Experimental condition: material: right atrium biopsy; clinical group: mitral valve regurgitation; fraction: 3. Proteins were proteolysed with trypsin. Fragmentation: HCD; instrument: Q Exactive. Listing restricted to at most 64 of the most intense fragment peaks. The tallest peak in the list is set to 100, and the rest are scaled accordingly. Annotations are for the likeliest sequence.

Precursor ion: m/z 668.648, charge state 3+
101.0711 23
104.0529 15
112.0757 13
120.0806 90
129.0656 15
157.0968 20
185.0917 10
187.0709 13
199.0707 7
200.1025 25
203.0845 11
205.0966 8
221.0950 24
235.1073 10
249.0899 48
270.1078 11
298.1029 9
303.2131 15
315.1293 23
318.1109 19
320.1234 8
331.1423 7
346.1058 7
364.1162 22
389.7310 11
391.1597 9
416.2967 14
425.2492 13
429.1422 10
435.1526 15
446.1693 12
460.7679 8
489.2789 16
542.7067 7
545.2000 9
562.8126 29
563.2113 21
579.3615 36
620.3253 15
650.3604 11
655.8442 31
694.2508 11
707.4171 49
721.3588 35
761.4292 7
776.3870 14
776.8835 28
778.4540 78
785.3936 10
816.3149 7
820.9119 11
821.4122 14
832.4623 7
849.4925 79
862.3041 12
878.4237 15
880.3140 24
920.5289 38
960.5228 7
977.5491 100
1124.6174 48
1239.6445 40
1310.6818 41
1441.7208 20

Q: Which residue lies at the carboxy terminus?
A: It is lysine (K).

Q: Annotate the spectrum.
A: 303.2131 (y2 +RK); 416.2967 (y3 +L); 579.3615 (y4 +Y); 707.4171 (y5 +Q); 778.4540 (y6 +A); 389.7310 (y6^2); 849.4925 (y7 +A); 425.2492 (y7^2); 920.5289 (y8 +A); 460.7679 (y8^2); 977.5491 (y9 +G); 489.2789 (y9^2); 1124.6174 (y10 +F); 562.8126 (y10^2); 1239.6445 (y11 +D); 620.3253 (y11^2); 1310.6818 (y12 +A); 655.8442 (y12^2); 1441.7208 (y13 +M); 721.3588 (y13^2); 785.3936 (y14^2 +Q); 820.9119 (y15^2 +A); 878.4237 (y16^2 +D); 249.0899 (b2 +M(+15.99)T); 364.1162 (b3 +D); 435.1526 (b4 +A); 563.2113 (b5 +Q); 694.2508 (b6 +M); 880.3140 (b8 +AD); 761.4292 (y6-NH3); 832.4623 (y7-NH3); 960.5228 (y9-NH3); 776.3870 (y14-H2O^2); 776.8835 (y14-NH3^2); 185.0917 (b2-CH4SO); 346.1058 (b3-H2O); 545.2000 (b5-H2O); 816.3149 (b8-CH4SO); 862.3041 (b8-H2O); 221.0950 (a2); 129.0656 (GA internal); 187.0709 (DA internal); 200.1025 (AQ internal); 203.0845 (MA internal); 205.0966 (FG internal); 315.1293 (DAQ internal); 318.1109 (MAD internal); 320.1234 (DFG internal); 331.1423 (AQM internal); 391.1597 (ADFG internal); 446.1693 (DAQM internal); 101.0711 (immonium Q); 104.0529 (immonium M); 120.0806 (immonium F); 821.4122 (y15^2 iso1)

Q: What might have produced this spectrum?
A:
#1 M(+15.99)TDAQMADFGAAAQYLRK (high, 99%)

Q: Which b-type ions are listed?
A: b2, b3, b4, b5, b6 and b8.